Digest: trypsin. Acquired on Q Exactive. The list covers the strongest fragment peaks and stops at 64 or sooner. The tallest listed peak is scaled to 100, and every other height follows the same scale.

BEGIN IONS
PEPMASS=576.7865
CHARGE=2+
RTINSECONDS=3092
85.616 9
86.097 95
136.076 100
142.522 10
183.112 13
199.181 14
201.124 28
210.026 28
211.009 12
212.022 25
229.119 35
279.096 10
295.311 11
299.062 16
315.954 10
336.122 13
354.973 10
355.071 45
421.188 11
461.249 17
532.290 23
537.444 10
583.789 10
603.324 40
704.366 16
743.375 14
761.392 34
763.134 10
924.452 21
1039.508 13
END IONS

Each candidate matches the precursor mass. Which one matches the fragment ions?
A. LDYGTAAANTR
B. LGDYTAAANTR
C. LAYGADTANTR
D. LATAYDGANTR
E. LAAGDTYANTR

Best fit: A
Counting the matched b and y ions gives 7 for A, 4 for B, 1 for C, 1 for D and 1 for E.

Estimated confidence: 99%
Peaks accounted for: Imm-L/I = 86.10; Imm-Y = 136.08; a2 = 201.12; b2 = 229.12; int DYG = 336.12; y4 = 461.25; y5 = 532.29; y6 = 603.32; y7 = 704.37; y8-H2O = 743.38; y8 = 761.39; y9 = 924.45